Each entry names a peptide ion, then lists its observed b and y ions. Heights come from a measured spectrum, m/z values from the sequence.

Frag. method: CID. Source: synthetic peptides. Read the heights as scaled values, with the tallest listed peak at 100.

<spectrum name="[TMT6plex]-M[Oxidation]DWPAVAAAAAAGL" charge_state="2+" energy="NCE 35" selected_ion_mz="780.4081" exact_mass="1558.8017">
<mzs>331.20 402.23 473.27 544.31 615.35 678.31 846.40 882.50 945.47 1016.51 1087.54 1158.58 1229.62</mzs>
<intensities>1.76 1.76 3.51 14.04 100.00 7.02 1.76 5.26 5.26 3.51 1.76 3.51 3.51</intensities>
<annotation>"y4" "y5" "y6" "y7" "y8" "b3" "b5" "y11" "b6" "b7" "b8" "b9" "b10"</annotation>
</spectrum>

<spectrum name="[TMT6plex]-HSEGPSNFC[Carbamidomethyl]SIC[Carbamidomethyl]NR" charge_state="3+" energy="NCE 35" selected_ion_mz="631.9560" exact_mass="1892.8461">
<mzs>289.16 320.67 367.23 369.19 405.17 412.71 449.19 454.26 469.73 478.71 535.73 543.26 562.28 579.24 583.30 640.33 649.31 656.28 666.80 723.34 764.32 803.35 809.34 824.41 860.37 938.45 956.41 1070.45 1085.52</mzs>
<intensities>9.09 3.03 6.06 6.06 9.09 6.06 33.33 12.12 39.40 9.09 6.06 100.00 21.22 21.22 24.24 12.12 48.49 12.12 9.09 12.12 9.09 15.15 60.60 15.15 12.12 12.12 15.15 6.06 6.06</intensities>
<annotation>"y2" "b4 2+" "b1" "b5 2+" "y6 2+" "b6 2+" "y3" "b2" "b7 2+" "y7 2+" "y8 2+" "b8 2+" "y4" "y9 2+" "b3" "b4" "y5" "y11 2+" "b10 2+" "b11 2+" "y13 2+" "b12 2+" "y6" "b6" "b13 2+" "b7" "y7" "y8" "b8"</annotation>
</spectrum>

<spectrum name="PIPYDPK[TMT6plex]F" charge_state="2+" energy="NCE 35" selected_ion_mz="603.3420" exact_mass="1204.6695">
<mzs>211.14 498.27 520.80 554.82 586.29 620.40 735.42 995.54</mzs>
<intensities>2.00 100.00 3.00 1.00 4.00 9.00 3.00 15.00</intensities>
<annotation>"b2" "y6 2+" "b7 2+" "y7 2+" "b5" "y3" "y4" "y6"</annotation>
</spectrum>

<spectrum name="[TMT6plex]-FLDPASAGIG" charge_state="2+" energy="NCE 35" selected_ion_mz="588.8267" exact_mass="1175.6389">
<mzs>773.44 860.47 931.51 988.53</mzs>
<intensities>10.00 10.00 20.01 100.00</intensities>
<annotation>"b5" "b6" "b7" "b8"</annotation>
</spectrum>

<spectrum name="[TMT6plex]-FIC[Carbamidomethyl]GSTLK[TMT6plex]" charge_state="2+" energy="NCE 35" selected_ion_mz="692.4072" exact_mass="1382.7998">
<mzs>376.28 377.24 447.75 489.36 490.32 590.41 650.35 677.44 707.37 734.46 794.41 894.49 895.45 1007.58 1008.54</mzs>
<intensities>48.00 81.01 4.00 23.00 56.98 23.00 42.99 20.00 9.00 72.02 17.00 100.00 50.98 68.02 47.00</intensities>
<annotation>"y1" "b1" "y6 2+" "y2" "b2" "y3" "b3" "y4" "b4" "y5" "b5" "y6" "b6" "y7" "b7"</annotation>
</spectrum>

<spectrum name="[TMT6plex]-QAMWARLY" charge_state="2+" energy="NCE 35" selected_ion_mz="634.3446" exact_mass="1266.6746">
<mzs>295.17 358.23 429.27 451.27 487.27 522.30 543.81 560.31 708.38 746.39 817.42 839.42 910.46</mzs>
<intensities>3.00 18.01 16.00 5.00 100.00 7.00 72.02 26.00 12.00 26.00 17.00 13.00 31.01</intensities>
<annotation>"y2" "b1" "b2" "y3" "b6 2+" "y4" "b7 2+" "b3" "y5" "b4" "b5" "y6" "y7"</annotation>
</spectrum>

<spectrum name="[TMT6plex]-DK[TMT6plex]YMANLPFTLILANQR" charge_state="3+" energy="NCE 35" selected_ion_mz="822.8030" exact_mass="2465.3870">
<mzs>345.20 357.72 417.22 433.26 488.26 498.78 534.30 586.84 591.32 601.34 643.39 647.87 696.39 700.41 714.43 769.93 801.45 827.51 876.99 928.56 933.53 990.08 996.56 1025.59 1061.61 1067.60 1075.63 1146.64 1172.68 1181.64 1285.76 1294.72 1399.81 1470.84</mzs>
<intensities>4.00 1.00 2.00 4.00 10.00 6.00 10.00 4.00 95.02 17.00 2.00 100.00 6.00 1.00 15.00 14.00 9.00 3.00 12.00 13.00 18.01 9.00 1.00 4.00 5.00 5.00 6.00 3.00 66.02 7.00 2.00 13.00 2.00 2.00</intensities>
<annotation>"b1" "y6 2+" "y3" "b3 2+" "y4" "b4 2+" "b5 2+" "y10 2+" "b6 2+" "y5" "y11 2+" "b7 2+" "b8 2+" "y12 2+" "y6" "b9 2+" "y14 2+" "y7" "b11 2+" "y8" "b12 2+" "b13 2+" "b4" "b14 2+" "y16 2+" "b5" "y9" "b16 2+" "y10" "b6" "y11" "b7" "y12" "y13"</annotation>
</spectrum>

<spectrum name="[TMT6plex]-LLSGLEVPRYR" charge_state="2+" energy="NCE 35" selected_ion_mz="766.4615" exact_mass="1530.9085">
<mzs>338.18 343.25 345.71 456.34 538.80 543.37 591.34 595.34 597.87 600.39 679.41 690.40 713.48 819.45 842.52 932.53 941.59 989.55 1076.58 1189.67 1194.74 1357.80</mzs>
<intensities>10.00 28.00 2.00 24.00 4.00 16.00 34.01 8.00 14.00 10.00 30.00 58.01 39.99 10.00 100.00 4.00 37.99 8.00 20.00 18.01 8.00 20.00</intensities>
<annotation>"y2" "b1" "y5 2+" "b2" "y9 2+" "b3" "y4" "y10 2+" "b9 2+" "b4" "b10 2+" "y5" "b5" "y6" "b6" "y7" "b7" "y8" "y9" "y10" "b9" "b10"</annotation>
</spectrum>

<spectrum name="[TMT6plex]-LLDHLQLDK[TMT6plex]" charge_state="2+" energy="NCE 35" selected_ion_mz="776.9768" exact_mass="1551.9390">
<mzs>343.25 376.28 456.34 475.29 491.30 491.80 531.83 571.37 589.34 604.39 605.85 708.42 732.45 821.51 845.53 949.57 982.59 1062.65 1097.62 1177.68 1210.70</mzs>
<intensities>14.00 54.00 10.00 1.00 11.00 5.00 1.00 100.00 2.00 14.00 5.00 18.01 25.00 14.00 17.00 12.00 89.01 7.00 15.00 48.00 9.00</intensities>
<annotation>"b1" "y1" "b2" "b6 2+" "y2" "y6 2+" "b7 2+" "b3" "b8 2+" "y3" "y8 2+" "b4" "y4" "b5" "y5" "b6" "y6" "b7" "y7" "b8" "y8"</annotation>
</spectrum>

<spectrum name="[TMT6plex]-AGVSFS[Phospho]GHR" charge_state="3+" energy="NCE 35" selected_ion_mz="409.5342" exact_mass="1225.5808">
<mzs>120.08 156.59 175.12 185.10 268.60 301.21 312.18 342.14 358.23 369.20 385.65 435.19 457.30 463.70 526.74 536.20 544.33 683.27 691.40 770.30</mzs>
<intensities>11.00 5.00 27.00 22.00 13.00 3.00 16.00 16.00 23.00 29.00 46.00 4.00 100.00 10.00 50.00 40.99 79.00 7.00 10.00 2.00</intensities>
<annotation>"Imm-F" "y2 2+" "y1" "y3 2+" "y4 2+" "b1" "y2" "y5 2+" "b2" "y3" "y6 2+" "y7 2+" "b3" "y8 2+" "b8 2+" "y4" "b4" "y5" "b5" "y6"</annotation>
</spectrum>

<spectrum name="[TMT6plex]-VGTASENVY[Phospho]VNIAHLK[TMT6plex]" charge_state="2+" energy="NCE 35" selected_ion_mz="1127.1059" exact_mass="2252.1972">
<mzs>329.24 376.28 386.26 487.31 489.36 558.34 626.42 633.84 645.38 683.38 697.46 740.40 774.42 804.92 810.54 848.44 882.93 883.96 888.46 924.58 934.48 939.47 962.99 987.53 1023.65 1230.56 1266.68 1329.63 1365.75 1443.67 1479.79 1556.76 1608.83 1627.79 1695.87 1764.85 1766.90 1867.95 1877.94 1924.97</mzs>
<intensities>12.00 87.99 17.00 29.00 91.99 41.99 95.02 2.00 30.00 3.00 100.00 5.00 93.99 3.00 35.01 4.00 25.00 16.00 68.02 91.02 8.00 18.99 25.00 98.00 50.00 42.99 60.99 43.99 32.01 34.01 73.00 54.00 8.00 66.02 33.01 45.00 17.00 9.00 54.00 24.00</intensities>
<annotation>"b1" "y1" "b2" "b3" "y2" "b4" "y3" "y8 2+" "b5" "y9 2+" "y4" "y10 2+" "b6" "y11 2+" "y5" "y12 2+" "b14 2+" "y13 2+" "b7" "y6" "y14 2+" "b15 2+" "y15 2+" "b8" "y7" "b9" "y8" "b10" "y9" "b11" "y10" "b12" "y11" "b13" "y12" "b14" "y13" "y14" "b15" "y15"</annotation>
</spectrum>